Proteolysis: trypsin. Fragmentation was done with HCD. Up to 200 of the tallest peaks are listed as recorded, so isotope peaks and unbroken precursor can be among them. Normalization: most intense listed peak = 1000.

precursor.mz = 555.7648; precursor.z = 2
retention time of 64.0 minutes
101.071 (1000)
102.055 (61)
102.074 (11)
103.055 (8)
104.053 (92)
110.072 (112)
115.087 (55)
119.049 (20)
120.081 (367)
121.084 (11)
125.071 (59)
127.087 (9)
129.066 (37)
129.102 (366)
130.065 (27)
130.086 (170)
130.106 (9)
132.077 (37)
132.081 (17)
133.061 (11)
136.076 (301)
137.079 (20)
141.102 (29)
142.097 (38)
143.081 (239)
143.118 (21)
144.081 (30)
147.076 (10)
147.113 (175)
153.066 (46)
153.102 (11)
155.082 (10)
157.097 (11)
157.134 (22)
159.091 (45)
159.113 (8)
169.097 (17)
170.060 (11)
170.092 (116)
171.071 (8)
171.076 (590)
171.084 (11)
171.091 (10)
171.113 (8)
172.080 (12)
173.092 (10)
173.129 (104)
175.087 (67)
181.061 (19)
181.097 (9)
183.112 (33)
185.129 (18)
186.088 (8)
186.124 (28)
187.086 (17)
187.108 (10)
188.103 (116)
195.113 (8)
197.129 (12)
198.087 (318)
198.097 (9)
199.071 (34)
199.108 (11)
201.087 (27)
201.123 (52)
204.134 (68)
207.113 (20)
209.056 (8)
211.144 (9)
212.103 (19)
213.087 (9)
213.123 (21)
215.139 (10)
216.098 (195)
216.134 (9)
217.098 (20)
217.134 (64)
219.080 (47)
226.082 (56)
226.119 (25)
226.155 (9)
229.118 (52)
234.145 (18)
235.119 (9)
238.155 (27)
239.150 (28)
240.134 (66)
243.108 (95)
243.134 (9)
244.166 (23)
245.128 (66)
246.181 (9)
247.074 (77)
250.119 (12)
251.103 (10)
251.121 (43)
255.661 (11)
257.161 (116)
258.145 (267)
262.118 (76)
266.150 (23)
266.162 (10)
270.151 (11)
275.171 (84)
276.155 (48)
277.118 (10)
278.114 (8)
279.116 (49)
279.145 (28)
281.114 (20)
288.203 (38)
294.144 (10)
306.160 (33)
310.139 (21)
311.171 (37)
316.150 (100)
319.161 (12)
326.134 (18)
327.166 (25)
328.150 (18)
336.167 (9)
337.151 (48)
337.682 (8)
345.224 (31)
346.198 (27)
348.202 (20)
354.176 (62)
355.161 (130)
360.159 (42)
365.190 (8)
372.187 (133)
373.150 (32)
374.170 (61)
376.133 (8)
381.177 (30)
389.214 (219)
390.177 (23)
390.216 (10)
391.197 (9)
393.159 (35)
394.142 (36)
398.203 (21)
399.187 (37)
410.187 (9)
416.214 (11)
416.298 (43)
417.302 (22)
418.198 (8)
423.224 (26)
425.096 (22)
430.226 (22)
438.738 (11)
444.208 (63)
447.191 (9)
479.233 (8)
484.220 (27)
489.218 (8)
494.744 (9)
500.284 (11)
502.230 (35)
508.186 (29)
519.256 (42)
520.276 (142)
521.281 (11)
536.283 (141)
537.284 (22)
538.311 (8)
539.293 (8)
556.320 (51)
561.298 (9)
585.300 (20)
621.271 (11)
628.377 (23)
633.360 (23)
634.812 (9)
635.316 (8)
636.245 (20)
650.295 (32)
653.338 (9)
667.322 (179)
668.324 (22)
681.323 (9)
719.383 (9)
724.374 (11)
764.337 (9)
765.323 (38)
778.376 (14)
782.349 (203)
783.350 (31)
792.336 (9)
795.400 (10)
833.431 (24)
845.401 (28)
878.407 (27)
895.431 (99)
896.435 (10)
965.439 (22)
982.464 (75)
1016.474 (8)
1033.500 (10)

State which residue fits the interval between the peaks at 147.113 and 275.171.
The two peaks differ by 128.058; this matches glutamine (Q), residue mass 128.059.

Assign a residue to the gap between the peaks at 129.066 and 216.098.
The residue matching the gap of 87.032 is serine (S), residue mass 87.032.

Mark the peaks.
147.113,y1 +K
275.171,y2 +Q
389.214,y3 +N
536.283,y4 +F
667.322,y5 +M
782.349,y6 +D
895.431,y7 +L
982.464,y8 +S
129.066,b1 +[Carbamidomethyl]-A
216.098,b2 +S
444.208,b4 +LD
129.102,y1-H2O
130.086,y1-NH3
257.161,y2-H2O
258.145,y2-NH3
372.187,y3-NH3
519.256,y4-NH3
650.295,y5-NH3
764.337,y6-H2O
765.323,y6-NH3
878.407,y7-NH3
965.439,y8-NH3
198.087,b2-H2O
311.171,b3-H2O
101.071,a1
188.103,a2
416.214,a4
173.129,internal SL-CO
183.112,internal SL-H2O
201.123,internal SL
219.080,internal DM-CO
229.118,internal LD
243.108,internal NQ
247.074,internal DM
251.121,internal MF-CO
262.118,internal FN
279.116,internal MF
316.150,internal SLD
360.159,internal LDM
390.177,internal FNQ
393.159,internal MFN
394.142,internal DMF
447.191,internal SLDM
508.186,internal DMFN
104.053,immonium M
120.081,immonium F
102.074,a1 isotope
121.084,immonium F isotope
130.106,y1-H2O isotope
390.216,y3 isotope
537.284,y4 isotope
668.324,y5 isotope
783.350,y6 isotope
896.435,y7 isotope

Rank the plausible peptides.
- [Carbamidomethyl]-ASLDMFNQK (90%)

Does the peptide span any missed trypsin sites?
The peptide contains none.